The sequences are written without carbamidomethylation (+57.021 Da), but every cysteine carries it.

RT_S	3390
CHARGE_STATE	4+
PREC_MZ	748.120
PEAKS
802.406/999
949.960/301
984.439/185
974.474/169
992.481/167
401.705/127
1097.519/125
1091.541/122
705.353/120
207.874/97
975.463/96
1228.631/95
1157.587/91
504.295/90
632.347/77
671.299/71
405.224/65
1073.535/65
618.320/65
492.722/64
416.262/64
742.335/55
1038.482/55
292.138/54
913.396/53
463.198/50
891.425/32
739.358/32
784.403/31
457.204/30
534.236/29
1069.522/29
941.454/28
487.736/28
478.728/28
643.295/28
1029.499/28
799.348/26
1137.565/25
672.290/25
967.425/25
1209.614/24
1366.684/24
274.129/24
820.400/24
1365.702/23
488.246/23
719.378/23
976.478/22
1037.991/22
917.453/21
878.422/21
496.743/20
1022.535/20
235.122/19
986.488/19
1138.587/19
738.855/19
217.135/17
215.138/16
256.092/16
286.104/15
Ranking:
1) GPHLVQSDGTVPFW(+31.99)AHAGNAIPSSDQIR [probable]
PTMs: dioxidation on W14
Calculated mass: 2988.4478 Da
From protein: Protein ERGIC-53 (LMAN1, P49257)
Precursor neutral mass: 2988.451 Da
Stretches of unproven order: G1-H3, D8-G9, P12-A15, G18-A20, Q26-R28
Ions assigned: 274.129 b(3)-H2O; 292.138 b(3); 401.705 y(7)^2; 405.224 b(4); 416.262 y(3); 463.198 internal PFW(+31.99); 487.736 b(10)-H2O^2; 496.743 b(10)^2; 504.295 b(5); 534.236 internal PFW(+31.99)A; 618.320 y(5); 632.347 b(6); 705.353 y(6); 719.378 b(7); 742.335 internal PFW(+31.99)AHA; 784.403 y(7)-H2O; 802.406 y(7); 820.400 b(24)^3; 891.425 b(9); 941.454 y(17)-NH3^2; 949.960 y(17)^2; 974.474 b(10)-H2O; 975.463 b(10)-NH3; 992.481 b(10); 1037.991 b(20)^2; 1069.522 y(20)-H2O^2; 1073.535 b(11)-H2O; 1091.541 b(11); 1157.587 y(11); 1228.631 y(12); 1365.702 y(13)

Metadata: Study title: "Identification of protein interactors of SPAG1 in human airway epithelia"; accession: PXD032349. Sample species: Homo sapiens. The sample was digested using trypsin. Peptides were fragmented with HCD and the spectra were recorded on Q Exactive HF.